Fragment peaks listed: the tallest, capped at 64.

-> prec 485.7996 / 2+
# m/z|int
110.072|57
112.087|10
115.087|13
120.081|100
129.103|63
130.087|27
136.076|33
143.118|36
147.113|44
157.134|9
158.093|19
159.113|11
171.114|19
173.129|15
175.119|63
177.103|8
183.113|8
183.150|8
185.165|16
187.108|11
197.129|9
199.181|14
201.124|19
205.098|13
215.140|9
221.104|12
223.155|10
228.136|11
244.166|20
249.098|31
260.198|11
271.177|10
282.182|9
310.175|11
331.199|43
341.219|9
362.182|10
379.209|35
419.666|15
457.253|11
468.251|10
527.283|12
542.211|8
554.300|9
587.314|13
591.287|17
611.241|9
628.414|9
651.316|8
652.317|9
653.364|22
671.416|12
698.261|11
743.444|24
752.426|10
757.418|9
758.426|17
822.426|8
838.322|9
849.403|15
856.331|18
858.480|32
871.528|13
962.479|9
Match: VSLVQIPSK - probable
Modifications: none
Molecular formula: C44H79N11O13
Calculated mass: 969.5859 Da
Precursor error: -1.3 ppm
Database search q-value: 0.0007
Neutral mass: 969.585 Da
Order not shown by the fragments: V4-I6, P7-S8
Assignments: 129.103 y1-H2O, 130.087 y1-NH3, 147.113 y1, 159.113 a2, 187.108 b2, 282.182 b3-H2O, 331.199 y3, 671.416 y6, 871.528 y8

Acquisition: Digestion was done with trypsin. The experiment used HCD for fragmentation.